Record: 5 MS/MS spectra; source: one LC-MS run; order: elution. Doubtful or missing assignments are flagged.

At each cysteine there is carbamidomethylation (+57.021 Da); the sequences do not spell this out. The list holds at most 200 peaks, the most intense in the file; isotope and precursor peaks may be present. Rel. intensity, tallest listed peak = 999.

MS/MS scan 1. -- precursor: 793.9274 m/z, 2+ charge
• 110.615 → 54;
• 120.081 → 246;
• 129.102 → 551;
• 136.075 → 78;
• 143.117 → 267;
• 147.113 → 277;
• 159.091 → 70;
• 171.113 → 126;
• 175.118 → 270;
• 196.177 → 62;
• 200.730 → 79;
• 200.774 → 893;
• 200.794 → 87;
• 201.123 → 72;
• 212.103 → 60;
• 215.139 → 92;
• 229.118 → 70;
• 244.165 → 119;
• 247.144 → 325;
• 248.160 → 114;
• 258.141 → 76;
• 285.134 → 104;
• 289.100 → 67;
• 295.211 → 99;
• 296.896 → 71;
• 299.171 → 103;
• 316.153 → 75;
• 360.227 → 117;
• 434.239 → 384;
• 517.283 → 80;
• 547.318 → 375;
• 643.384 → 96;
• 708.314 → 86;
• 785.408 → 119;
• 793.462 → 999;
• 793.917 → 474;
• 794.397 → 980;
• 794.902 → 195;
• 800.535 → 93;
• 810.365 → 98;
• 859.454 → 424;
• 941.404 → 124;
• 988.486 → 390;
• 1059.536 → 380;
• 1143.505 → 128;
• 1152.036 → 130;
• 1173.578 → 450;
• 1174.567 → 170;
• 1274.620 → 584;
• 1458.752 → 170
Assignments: none
Possible sequences: unknown

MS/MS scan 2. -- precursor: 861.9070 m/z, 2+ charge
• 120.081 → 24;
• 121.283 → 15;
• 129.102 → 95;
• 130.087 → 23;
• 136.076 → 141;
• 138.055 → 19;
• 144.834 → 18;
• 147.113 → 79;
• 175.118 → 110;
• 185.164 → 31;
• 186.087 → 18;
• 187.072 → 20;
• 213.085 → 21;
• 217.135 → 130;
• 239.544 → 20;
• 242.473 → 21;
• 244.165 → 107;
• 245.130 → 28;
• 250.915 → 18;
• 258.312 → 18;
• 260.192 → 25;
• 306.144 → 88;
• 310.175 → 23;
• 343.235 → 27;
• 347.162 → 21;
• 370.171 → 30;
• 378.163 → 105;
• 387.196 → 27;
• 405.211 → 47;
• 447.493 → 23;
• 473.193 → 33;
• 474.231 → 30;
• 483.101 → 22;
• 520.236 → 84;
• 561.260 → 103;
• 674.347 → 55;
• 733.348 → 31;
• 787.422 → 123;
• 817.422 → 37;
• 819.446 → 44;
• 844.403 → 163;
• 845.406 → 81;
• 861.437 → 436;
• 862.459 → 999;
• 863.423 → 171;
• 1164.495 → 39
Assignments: 175.118 y1, 387.196 y3, 474.231 y4, 561.260 y5, 674.347 y6, 787.422 y7, 245.130 b2, 370.171 y3-NH3, 217.135 a2, 136.076 Imm-Y
Possible sequences:
1. MLANDNNYLISSPDR [very likely]
Theoretical neutral mass: 1721.8043 Da | Intensity explained: 20% | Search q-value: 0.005

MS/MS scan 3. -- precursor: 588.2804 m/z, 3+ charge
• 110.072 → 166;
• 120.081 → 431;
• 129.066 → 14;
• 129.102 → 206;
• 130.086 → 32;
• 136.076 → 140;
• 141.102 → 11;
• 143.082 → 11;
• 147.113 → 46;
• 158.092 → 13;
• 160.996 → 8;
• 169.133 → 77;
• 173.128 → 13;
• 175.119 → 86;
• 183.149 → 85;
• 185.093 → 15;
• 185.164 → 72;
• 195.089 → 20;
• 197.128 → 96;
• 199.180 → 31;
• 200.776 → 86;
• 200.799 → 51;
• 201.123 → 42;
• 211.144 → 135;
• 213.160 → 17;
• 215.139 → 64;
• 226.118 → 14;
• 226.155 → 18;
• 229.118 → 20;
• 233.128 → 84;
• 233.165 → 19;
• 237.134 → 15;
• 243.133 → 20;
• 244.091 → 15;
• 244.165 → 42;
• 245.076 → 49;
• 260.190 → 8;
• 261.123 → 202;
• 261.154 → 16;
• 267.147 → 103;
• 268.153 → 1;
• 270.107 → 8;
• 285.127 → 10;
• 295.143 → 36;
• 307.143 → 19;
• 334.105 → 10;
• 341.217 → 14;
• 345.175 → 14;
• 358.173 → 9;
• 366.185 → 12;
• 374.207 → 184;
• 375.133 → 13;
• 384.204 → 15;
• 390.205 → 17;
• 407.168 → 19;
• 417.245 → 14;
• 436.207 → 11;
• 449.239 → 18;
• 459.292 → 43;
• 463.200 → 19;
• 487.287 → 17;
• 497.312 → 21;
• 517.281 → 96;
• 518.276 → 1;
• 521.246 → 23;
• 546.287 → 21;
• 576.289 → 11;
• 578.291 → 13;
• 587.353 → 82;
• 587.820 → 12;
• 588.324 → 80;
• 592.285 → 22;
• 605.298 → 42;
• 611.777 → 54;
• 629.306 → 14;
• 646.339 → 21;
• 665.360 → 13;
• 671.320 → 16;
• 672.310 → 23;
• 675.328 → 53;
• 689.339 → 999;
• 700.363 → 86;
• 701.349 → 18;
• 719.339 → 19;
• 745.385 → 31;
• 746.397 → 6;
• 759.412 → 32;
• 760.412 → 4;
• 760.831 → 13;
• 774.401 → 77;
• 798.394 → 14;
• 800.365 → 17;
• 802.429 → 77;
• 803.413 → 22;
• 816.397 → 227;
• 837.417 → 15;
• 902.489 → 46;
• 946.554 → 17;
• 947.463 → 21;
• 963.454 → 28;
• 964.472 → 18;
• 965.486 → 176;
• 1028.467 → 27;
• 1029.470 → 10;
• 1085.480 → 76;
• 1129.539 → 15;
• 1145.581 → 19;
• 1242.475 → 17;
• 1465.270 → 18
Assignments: 175.119 y1, 417.245 y3, 546.287 y4, 675.328 y5, 774.401 y6, 902.489 y7, 1145.581 y9, 243.133 b2, 158.092 y1-NH3, 215.139 a2
Possible sequences:
1. ELDEMNEKVEELER [very likely]
Theoretical neutral mass: 1761.8091 Da | Intensity explained: 7% | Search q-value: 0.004

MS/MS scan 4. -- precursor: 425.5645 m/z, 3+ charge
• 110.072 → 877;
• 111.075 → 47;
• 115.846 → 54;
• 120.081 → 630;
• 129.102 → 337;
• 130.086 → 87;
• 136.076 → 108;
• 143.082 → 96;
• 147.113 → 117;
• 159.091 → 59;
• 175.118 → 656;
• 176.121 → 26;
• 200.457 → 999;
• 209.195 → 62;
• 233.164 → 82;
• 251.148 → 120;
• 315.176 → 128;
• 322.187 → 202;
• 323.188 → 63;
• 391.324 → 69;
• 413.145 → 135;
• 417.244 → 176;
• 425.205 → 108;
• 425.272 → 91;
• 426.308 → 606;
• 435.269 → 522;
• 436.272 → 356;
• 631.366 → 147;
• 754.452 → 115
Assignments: none
Possible sequences: unknown

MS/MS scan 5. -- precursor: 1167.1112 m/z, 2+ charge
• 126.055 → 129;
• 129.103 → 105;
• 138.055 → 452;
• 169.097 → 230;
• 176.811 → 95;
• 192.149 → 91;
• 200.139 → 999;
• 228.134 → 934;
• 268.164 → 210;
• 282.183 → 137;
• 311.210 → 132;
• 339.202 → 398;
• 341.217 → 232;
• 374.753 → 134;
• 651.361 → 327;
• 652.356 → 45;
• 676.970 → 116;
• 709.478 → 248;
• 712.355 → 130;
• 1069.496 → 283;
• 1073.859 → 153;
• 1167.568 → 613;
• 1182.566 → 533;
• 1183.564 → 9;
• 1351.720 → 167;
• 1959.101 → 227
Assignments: 1069.496 y10, 1182.566 y11, 228.134 b2, 341.217 b3, 129.103 y1-H2O, 200.139 a2, 169.097 internal PA, 268.164 internal PAV, 282.183 internal IPA, 339.202 internal PAVA, 1183.564 y11 13C
Possible sequences:
1. NIIPAVASTNAVIAATCATEAFK [toss-up]

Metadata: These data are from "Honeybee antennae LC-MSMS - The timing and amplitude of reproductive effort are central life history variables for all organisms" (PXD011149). The sample originates from Apis mellifera. The digest was prepared with trypsin. The data come from Q Exactive.